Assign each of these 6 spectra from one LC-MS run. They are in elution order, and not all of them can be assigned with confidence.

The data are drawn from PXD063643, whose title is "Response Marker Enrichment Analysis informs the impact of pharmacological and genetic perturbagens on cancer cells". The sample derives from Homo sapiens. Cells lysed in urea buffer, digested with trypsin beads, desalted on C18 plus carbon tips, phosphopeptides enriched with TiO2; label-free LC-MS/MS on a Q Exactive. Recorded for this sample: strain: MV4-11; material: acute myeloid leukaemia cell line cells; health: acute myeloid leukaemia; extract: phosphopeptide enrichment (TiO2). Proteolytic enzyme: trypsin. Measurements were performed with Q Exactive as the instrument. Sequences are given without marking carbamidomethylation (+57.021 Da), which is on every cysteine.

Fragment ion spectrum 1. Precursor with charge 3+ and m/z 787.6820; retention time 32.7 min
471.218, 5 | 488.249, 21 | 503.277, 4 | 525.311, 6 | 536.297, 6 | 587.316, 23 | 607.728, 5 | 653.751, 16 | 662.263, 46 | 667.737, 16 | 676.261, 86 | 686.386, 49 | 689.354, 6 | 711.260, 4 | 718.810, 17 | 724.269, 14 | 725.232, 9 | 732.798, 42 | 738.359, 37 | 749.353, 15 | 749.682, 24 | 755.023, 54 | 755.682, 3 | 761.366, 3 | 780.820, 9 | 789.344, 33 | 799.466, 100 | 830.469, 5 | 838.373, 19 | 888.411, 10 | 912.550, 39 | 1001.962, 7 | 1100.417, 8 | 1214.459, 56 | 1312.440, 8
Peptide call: S[Phospho]EDEERENENHLLVVPESR (strong, 90%)
Marked peaks: y4-NH3 (471.22), y4 (488.25), y9²⁺ (525.31), y5 (587.32), b10-H3PO4²⁺ (607.73), b11-H3PO4²⁺ (676.26), y6 (686.39), b12-H3PO4²⁺ (732.80), parent-H3PO4³⁺ (755.02), b13-H3PO4²⁺ (789.34), y7 (799.47), b15-H3PO4²⁺ (888.41), y8 (912.55), b9-H3PO4 (1100.42), b10-H3PO4 (1214.46), b10 (1312.44)

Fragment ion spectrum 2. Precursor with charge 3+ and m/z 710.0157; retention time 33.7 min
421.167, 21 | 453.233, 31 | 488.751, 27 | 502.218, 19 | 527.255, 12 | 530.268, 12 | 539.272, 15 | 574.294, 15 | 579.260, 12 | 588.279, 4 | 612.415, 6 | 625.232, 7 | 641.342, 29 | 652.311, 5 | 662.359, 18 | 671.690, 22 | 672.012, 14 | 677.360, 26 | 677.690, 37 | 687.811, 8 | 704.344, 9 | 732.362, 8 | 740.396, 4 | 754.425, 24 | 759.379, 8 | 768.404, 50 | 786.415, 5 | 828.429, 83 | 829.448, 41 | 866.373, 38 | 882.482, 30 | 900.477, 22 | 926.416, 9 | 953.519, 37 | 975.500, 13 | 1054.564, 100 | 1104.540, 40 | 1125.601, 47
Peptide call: RVSS[Phospho]DLQHATAQLSLEHR (weak, 50%) or RVS[Phospho]SDLQHATAQLSLEHR (very weak, 35%)
Marked peaks for the first candidate: b8-H3PO4²⁺ (453.23), b9-H3PO4²⁺ (488.75), b8²⁺ (502.22), b5-H3PO4 (527.26), b10-H3PO4²⁺ (539.27), b10-H2O²⁺ (579.26), b5 (625.23), y5 (641.34), parent-H3PO4³⁺ (677.36), parent-H3PO4³⁺ isotope (677.69), b12²⁺ (687.81), parent-NH3³⁺ (704.34), y6 (754.43), b7-H3PO4 (768.40), b7 (866.37), y7 (882.48), y8 (953.52), y9 (1054.56), y10 (1125.60)

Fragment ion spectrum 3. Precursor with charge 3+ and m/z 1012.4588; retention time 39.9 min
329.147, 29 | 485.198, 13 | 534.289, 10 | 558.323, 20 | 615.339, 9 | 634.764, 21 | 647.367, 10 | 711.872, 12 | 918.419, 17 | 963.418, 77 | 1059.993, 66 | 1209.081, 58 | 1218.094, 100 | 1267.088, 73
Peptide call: NVDSSPETSPSVSPMPHSSS[Phospho]IANLQTASK (weak, 45%) or NVDSSPETSPSVSPMPHSS[Phospho]SIANLQTASK (very weak, 15%) or NVDSSPETSPSVSPMPHS[Phospho]SSIANLQTASK (very weak, 15%) or NVDSSPETSPSVS[Phospho]PMPHSSSIANLQTASK (very weak, 5%) or another sequence or form (very weak, 20%)
Marked peaks for the first candidate: b3 (329.15), b5-H2O (485.20), y5 (534.29), y6 (647.37), y14-H3PO4²⁺ (711.87), y17²⁺ (918.42), y20²⁺ (1059.99), y24-H3PO4²⁺ (1218.09), y24²⁺ (1267.09)

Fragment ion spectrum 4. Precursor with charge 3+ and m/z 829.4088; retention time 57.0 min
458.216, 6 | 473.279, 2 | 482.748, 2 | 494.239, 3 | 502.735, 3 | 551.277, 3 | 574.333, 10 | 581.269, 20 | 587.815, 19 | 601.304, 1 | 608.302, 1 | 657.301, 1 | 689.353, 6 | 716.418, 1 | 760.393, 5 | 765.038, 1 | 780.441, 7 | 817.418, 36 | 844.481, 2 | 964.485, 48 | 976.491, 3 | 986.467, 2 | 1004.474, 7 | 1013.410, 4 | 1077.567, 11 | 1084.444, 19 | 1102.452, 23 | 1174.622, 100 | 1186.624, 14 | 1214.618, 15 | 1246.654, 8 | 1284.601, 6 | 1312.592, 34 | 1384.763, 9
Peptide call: REPES[Phospho]PPASAPIPLFGADTIGQR (very strong, 98%)
Marked peaks: y4 (473.28), y9²⁺ (482.75), b4-H2O (494.24), b10-H3PO4²⁺ (502.74), b11-H3PO4²⁺ (551.28), y5 (574.33), b5-H3PO4 (581.27), y11²⁺ (587.82), y6 (689.35), y7 (760.39), y8 (817.42), y9 (964.49), b10-H3PO4 (1004.47), b9-H2O (1013.41), y10 (1077.57), b10-H2O (1084.44), b10 (1102.45), y11 (1174.62), b12-H3PO4 (1214.62), a12 (1284.60), b12 (1312.59), y13 (1384.76)

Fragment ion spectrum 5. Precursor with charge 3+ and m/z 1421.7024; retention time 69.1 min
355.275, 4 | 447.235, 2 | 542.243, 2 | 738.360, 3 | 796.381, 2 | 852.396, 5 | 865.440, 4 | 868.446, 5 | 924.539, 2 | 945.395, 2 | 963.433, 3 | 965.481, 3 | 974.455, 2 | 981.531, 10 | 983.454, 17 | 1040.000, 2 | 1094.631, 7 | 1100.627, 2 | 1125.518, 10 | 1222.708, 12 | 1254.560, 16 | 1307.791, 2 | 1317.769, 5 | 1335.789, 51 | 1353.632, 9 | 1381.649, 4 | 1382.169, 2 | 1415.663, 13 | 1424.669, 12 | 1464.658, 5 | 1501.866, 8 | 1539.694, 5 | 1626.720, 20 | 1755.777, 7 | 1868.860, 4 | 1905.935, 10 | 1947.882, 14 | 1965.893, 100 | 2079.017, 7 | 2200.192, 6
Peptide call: KIIPTLEEGLQLPS[Phospho]PTATSQLPLESDAVECLNYQHYK (moderate, 80%) or KIIPTLEEGLQLPSPTATS[Phospho]QLPLESDAVECLNYQHYK (very weak, 5%) or KIIPTLEEGLQLPSPTAT[Phospho]SQLPLESDAVECLNYQHYK (very weak, 5%)
Marked peaks for the first candidate: b3 (355.28), y3 (447.24), int PLESD (542.24), y5 (738.36), y6 (852.40), b8 (924.54), y7 (965.48), y16-H2O²⁺ (974.46), y16²⁺ (983.45), y17²⁺ (1040.00), b10 (1094.63), b21-H3PO4²⁺ (1100.63), y8 (1125.52), b11 (1222.71), y9 (1254.56), a12 (1307.79), b12-H2O (1317.77), b12 (1335.79), y10 (1353.63), y25-H3PO4²⁺ (1415.66), y11 (1424.67), y25²⁺ (1464.66), b14-H3PO4 (1501.87), y12 (1539.69), y13 (1626.72), y14 (1755.78), y15 (1868.86), y34-H3PO4²⁺ (1905.94), y16-H2O (1947.88), y16 (1965.89), y17 (2079.02), b21-H3PO4 (2200.19)

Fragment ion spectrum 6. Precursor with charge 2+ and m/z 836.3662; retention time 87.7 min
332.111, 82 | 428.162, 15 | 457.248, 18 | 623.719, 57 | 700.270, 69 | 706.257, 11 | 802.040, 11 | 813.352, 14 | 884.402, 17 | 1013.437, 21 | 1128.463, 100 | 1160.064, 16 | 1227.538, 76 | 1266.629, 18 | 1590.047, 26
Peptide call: DTDIVDEAIY[Phospho]YFK (moderate, 80%) or DTDIVDEAIYY[Phospho]FK (very weak, 20%)
Marked peaks for the first candidate: b3 (332.11), y3 (457.25), y4 (700.27), y5 (813.35), y6 (884.40), y7 (1013.44), y8 (1128.46), y9 (1227.54)